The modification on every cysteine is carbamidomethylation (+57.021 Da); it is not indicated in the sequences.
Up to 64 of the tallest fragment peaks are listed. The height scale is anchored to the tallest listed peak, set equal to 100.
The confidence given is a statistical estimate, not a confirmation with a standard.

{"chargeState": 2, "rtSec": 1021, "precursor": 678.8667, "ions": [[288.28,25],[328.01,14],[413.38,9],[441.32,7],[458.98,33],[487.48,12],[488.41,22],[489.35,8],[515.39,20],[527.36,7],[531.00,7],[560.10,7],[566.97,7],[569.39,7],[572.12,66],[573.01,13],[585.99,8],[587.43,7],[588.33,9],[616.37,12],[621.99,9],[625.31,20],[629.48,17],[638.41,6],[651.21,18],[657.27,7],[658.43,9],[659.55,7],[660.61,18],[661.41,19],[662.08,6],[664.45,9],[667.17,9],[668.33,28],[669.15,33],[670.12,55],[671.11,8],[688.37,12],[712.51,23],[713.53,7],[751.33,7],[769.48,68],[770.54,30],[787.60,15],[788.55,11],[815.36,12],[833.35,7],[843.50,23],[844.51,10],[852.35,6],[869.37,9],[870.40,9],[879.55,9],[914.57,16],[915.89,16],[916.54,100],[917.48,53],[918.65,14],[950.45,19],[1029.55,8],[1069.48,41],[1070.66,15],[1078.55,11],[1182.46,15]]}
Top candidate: VDLIFGSHAELR (prob. 99%)
Intensity explained: 58%
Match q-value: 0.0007
Protein: Catalase-peroxidase (katG, A0A168G2H1)
Protein positions: 709-720
Labelled peaks:
288.28 → y2
488.41 → y4
625.31 → y5
712.51 → y6
769.48 → y7
916.54 → y8
458.98 → y8^2
1029.55 → y9
515.39 → y9^2
572.12 → y10^2
629.48 → y11^2
328.01 → b3
441.32 → b4
588.33 → b5
869.37 → b8
1069.48 → b10
751.33 → y7-H2O
413.38 → a4
670.12 → p-H2O^2
489.35 → y4 M+1
713.53 → y6 M+1
770.54 → y7 M+1
917.48 → y8 M+1
1070.66 → b10 M+1

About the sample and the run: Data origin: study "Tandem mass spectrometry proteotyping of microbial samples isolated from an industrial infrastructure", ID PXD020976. The protease used was trypsin. Acquisition instrument: LTQ Orbitrap. Low-resolution MS/MS; allow 0.5 m/z on fragment masses.